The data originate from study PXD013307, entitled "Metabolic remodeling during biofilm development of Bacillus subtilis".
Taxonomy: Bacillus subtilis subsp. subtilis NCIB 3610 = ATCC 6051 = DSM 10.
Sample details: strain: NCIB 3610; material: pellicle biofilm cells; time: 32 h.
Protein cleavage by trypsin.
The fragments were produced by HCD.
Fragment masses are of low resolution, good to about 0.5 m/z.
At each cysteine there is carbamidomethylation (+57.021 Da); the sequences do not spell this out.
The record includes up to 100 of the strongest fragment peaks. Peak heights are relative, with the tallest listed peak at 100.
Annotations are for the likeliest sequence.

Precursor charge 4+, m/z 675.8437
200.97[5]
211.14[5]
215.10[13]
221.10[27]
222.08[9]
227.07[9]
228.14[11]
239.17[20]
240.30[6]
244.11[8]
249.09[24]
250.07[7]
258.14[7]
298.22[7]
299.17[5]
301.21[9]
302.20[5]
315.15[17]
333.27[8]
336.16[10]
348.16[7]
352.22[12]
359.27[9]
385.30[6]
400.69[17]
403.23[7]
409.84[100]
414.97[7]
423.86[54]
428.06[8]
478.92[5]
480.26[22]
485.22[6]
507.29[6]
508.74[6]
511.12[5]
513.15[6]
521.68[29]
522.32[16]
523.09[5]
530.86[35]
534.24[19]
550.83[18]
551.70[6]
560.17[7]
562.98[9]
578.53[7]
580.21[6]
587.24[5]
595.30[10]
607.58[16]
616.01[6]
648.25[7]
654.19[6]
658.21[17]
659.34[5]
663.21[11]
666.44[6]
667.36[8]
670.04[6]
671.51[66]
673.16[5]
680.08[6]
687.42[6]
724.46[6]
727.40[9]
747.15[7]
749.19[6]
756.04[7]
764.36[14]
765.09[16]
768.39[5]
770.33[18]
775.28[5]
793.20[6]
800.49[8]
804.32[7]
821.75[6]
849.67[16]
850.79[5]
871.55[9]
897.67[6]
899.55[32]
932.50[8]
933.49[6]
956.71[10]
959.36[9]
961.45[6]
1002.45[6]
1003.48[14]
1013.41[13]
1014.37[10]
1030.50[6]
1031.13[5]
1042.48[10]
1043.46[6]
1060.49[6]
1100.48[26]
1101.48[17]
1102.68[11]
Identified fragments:
y3 +LDR: 403.23
y4 +M: 534.24
y5++ +H: 336.16
y6 +V: 770.33
y8 +GW: 1013.41
y9 +S: 1100.48
y9++: 550.83
y13++: 764.36
y15++ +TL: 871.55
b2 +TH: 239.17
b3 +L: 352.22
b4 +Q: 480.26
b5 +D: 595.30
b6 +A: 666.44
b8++ +T(-18.01)P: 423.86
b9 +L: 959.36
b10 +T: 1060.49
b10++: 530.86
b12++ +LG: 616.01
b2-H2O: 221.10
b6-H2O: 648.25
b10-H2O: 1042.48
a2: 211.14
y8 iso1: 1014.37
y9 iso1: 1101.48
Interpretation: THLQDAT(-18.01)PLTLGQEISGWVHMLDR
Assignment confidence: medium, 75%
Not ruled out: THLQDATPLT(-18.01)LGQEISGWVHMLDR, very low, 5%; other, very low, 20%
Localization is not certain.
Observed mass: 2699.346 Da